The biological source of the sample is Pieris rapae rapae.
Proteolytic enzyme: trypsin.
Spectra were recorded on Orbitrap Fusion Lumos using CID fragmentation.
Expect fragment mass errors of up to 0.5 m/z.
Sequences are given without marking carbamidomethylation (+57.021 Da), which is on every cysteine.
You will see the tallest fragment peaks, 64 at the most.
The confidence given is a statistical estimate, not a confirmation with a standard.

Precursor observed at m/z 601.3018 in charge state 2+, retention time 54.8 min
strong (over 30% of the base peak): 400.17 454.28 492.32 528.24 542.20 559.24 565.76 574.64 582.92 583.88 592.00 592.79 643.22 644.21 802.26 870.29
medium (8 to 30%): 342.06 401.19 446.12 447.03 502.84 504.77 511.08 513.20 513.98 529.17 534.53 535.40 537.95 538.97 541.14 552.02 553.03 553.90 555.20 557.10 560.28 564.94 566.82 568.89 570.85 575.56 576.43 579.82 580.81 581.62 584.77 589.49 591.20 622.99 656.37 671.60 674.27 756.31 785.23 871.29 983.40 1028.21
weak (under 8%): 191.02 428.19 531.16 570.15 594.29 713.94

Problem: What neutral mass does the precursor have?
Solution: Multiplying (m/z − 1.00728) by 2 gives a neutral mass of 1200.589 Da.

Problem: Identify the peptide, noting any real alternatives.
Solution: SMLNIDQPQR
Estimated confidence: 99%
Also possible: none in contention

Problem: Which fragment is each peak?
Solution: {"y3": 400.17, "y8++": 492.32, "y5": 643.22, "y4": 528.24, "y5 13C": 644.21, "p-H2O++": 592.00, "y7": 870.29, "b5": 559.24, "b5-NH3": 542.20, "b7": 802.26, "y6": 756.31, "b4": 446.12, "b6": 674.27, "y8": 983.40, "b7-NH3": 785.23, "y3 13C": 401.19, "y4 13C": 529.17, "y7 13C": 871.29, "b5-H2O": 541.14, "a2": 191.02, "b4-H2O": 428.19, "a5": 531.16}

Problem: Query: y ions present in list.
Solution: y3, y4, y5, y6, y7 and y8.